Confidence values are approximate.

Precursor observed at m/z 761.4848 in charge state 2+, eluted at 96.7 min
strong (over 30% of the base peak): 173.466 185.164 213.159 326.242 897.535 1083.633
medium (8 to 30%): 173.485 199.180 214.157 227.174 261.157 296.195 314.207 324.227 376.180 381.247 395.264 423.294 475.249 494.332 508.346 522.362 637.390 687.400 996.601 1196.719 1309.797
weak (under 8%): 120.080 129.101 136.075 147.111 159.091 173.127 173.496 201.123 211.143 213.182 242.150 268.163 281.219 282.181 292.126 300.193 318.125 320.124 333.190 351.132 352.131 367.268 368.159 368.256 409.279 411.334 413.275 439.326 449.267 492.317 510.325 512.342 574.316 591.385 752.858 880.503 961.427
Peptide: VILLSVPLLVVDNK
Estimated confidence: 0.99
Modified residues: none | Error: +0.6 ppm | Bond coverage: 11 of 13 | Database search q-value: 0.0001 | Precursor neutral mass: 1520.955 Da | Residues whose order the peaks leave open: V1-I2, P7-L8
Ion assignments: 129.101 = y1-H2O+, 147.111 = y1+, 173.127 = LS-CO internal, 185.164 = a2+, 199.180 = IL-CO internal, 201.123 = LS internal, 211.143 = PL internal, 213.159 = b2+, 227.174 = IL internal, 261.157 = y2+, 282.181 = LSV-H2O internal, 296.195 = LLS-H2O internal, 300.193 = LSV internal, 314.207 = LLS internal, 324.227 = PLL internal, 326.242 = b3+, 376.180 = y3+, 411.334 = a4+, 413.275 = LLSV internal, 423.294 = VPLL internal, 439.326 = b4+, 449.267 = y8++, 475.249 = y4+, 508.346 = b5-H2O+, 522.362 = PLLVV internal, 574.316 = y5+, 637.390 = PLLVVD internal, 687.400 = y6+, 880.503 = y8-NH3+, 897.535 = y8+, 996.601 = y9+, 1083.633 = y10+, 1196.719 = y11+, 1309.797 = y12+

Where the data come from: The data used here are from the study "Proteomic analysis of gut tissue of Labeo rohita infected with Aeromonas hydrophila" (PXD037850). Sample source (organism): Labeo rohita. Recorded for this sample: material: intestine tissue; treatment: vehicle (PBS injection); time: 48 hours post infection. Enzyme used for proteolysis: trypsin. The peptide ions were fragmented by HCD; the mass spectrometer was Orbitrap Fusion.